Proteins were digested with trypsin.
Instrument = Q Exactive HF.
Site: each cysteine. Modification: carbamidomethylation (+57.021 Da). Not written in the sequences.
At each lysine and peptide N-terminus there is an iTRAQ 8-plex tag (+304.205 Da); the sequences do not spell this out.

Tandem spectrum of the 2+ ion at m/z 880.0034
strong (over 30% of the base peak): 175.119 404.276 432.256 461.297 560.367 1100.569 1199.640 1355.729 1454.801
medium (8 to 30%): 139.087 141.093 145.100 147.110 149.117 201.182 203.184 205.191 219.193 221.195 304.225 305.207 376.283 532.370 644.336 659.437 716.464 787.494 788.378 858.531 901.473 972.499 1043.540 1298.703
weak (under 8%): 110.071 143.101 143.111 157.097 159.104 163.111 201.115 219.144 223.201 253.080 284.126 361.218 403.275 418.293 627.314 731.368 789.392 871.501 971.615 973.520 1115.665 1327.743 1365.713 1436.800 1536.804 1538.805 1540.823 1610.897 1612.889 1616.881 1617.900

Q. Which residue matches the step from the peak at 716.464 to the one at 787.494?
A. Here the gap is 71.030, a match for alanine (A) with its residue mass of 71.037.

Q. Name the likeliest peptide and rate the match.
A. VGVVGAALGSPDASVR
Confidence: 0.99
Lower-ranked matches: none

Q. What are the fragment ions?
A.
* 404.276 = b(1)
* 432.256 = y(4)
* 1355.729 = y(15)
* 461.297 = b(2)
* 560.367 = b(3)
* 1100.569 = y(12)
* 1199.640 = y(13)
* 175.119 = y(1)
* 532.370 = a(3)
* 659.437 = b(4)
* 376.283 = a(1)
* 788.378 = y(8)
* 972.499 = y(10)
* 858.531 = b(7)
* 644.336 = y(6)
* 901.473 = y(9)
* 787.494 = b(6)
* 1298.703 = y(14)
* 1043.540 = y(11)
* 716.464 = b(5)
* 871.501 = p-NH3++
* 627.314 = y(6)-NH3
* 1115.665 = b(10)
* 971.615 = b(8)
* 157.097 = internal GV
* 731.368 = y(7)
* 1327.743 = b(12)
* 361.218 = y(3)
* 284.126 = internal PDA

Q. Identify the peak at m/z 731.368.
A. It is y(7) at m/z 731.368: the last 7 residues (SPDASVR), charge 1+.

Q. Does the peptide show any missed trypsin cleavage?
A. Count: 0.